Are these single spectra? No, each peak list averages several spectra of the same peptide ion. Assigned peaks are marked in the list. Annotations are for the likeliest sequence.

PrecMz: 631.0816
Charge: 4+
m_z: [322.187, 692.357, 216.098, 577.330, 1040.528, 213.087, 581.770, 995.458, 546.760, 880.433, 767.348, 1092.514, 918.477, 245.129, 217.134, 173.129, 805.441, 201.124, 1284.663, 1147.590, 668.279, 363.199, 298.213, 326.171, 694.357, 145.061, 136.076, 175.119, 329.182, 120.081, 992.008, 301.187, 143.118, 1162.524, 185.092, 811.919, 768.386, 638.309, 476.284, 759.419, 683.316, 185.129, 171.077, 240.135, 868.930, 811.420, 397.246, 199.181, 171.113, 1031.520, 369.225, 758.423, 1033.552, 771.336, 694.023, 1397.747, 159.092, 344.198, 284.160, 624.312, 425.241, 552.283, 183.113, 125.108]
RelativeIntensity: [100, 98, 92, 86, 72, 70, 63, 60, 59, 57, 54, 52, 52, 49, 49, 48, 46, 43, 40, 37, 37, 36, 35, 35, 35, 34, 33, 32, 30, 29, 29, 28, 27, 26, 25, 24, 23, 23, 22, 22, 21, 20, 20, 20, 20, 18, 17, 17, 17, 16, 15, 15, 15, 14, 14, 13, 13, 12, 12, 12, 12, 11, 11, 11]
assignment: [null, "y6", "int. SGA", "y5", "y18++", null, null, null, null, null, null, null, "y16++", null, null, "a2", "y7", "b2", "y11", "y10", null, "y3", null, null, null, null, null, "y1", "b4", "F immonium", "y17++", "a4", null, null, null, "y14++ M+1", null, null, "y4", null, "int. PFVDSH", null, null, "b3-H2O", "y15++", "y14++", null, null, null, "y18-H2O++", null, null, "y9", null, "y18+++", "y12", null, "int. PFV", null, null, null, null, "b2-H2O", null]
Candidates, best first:
#1 LSGALPFVDSHLHNDLIDTLSTR - very strong, 99%
Modifications: none; Formula: C111H177N31O36; Monoisotopic mass: 2520.2973 Da; Matched intensity: 46%; Order not fixed by the main ion series: L1-S2, G3-A4, S10-H11, D15-L16, S21-T22

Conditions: Species sampled: Escherichia coli. Dissociation method: HCD.